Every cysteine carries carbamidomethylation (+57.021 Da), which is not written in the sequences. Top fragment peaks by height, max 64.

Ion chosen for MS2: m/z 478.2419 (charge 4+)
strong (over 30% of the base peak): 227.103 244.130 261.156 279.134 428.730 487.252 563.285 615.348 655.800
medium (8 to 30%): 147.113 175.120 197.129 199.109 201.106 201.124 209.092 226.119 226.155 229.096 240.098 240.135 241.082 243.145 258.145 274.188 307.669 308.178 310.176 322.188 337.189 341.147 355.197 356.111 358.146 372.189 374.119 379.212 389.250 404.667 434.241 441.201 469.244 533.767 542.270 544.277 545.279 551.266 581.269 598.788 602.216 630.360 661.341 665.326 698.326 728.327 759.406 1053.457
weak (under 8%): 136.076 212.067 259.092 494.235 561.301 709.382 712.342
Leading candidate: KEPKPEPMEEDLPENK, almost certain
Modifications: none | Molecular formula: C82H132N20O30S | Calculated monoisotopic mass: 1908.9139 Da | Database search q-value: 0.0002 | Protein's organism: Mus musculus | Stretches of unproven order: K1-E2, K4-E6, P7-M8, E10-D11, P13-E14
What each peak is:
147.113 → y1
240.135 → b2-H2O
243.145 → y2-H2O
244.130 → y4^2
258.145 → b2
261.156 → y2
337.189 → b3-H2O
341.147 → int(PEN)
355.197 → b3
356.111 → int(EED-H2O)
358.146 → int(EPM)
372.189 → y3-H2O
374.119 → int(EED)
469.244 → b8^2
487.252 → y4
533.767 → b9^2
602.216 → int(PMEED)
655.800 → b11^2
709.382 → b6
712.342 → b12^2

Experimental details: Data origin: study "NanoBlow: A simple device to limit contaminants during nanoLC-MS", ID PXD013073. The material is from Mus musculus. Sample conditions: material: brain tryptic digest; dose: 100 ng peptide injected. Proteins were subjected to digestion with trypsin. Note that the data were acquired on Q Exactive with HCD fragmentation.